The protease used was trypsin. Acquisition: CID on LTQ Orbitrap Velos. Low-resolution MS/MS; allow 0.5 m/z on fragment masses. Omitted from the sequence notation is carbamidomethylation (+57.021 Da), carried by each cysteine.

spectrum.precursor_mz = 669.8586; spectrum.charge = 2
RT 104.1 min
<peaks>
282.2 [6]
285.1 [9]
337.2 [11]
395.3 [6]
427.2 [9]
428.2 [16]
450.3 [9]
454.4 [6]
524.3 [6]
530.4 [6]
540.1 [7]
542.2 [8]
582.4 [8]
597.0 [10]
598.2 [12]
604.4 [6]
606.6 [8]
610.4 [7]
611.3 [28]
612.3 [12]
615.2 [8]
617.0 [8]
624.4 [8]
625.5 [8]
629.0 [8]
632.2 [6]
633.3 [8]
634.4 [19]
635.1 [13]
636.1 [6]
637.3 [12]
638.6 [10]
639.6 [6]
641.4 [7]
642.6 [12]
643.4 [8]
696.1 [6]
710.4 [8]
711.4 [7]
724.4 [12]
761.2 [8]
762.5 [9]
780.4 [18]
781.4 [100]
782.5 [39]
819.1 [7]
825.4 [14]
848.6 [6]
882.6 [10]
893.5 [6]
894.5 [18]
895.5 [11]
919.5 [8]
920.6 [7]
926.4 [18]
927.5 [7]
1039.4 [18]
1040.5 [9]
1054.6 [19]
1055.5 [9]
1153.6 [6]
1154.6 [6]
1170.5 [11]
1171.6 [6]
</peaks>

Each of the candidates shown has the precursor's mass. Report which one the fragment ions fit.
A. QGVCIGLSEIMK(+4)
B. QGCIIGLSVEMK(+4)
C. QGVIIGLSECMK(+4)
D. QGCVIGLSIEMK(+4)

Choose A, QGVCIGLSEIMK(+4).

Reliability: 99%
Fragment assignments: 282.2: y2, 395.3: y3, 524.3: y4, 611.3: y5, 724.4: y6, 781.4: y7, 894.5: y8, 1054.6: y9, 1153.6: y10, 285.1: b3, 615.2: b6, 597.0: y11-H2O 2+, 427.2: b4-H2O, 428.2: b4-NH3, 540.1: b5-H2O, 598.2: b6-NH3, 710.4: b7-H2O, 926.4: b9-H2O, 1039.4: b10-H2O, 1170.5: b11-H2O, 612.3: y5 isotope, 782.5: y7 isotope, 895.5: y8 isotope, 1055.5: y9 isotope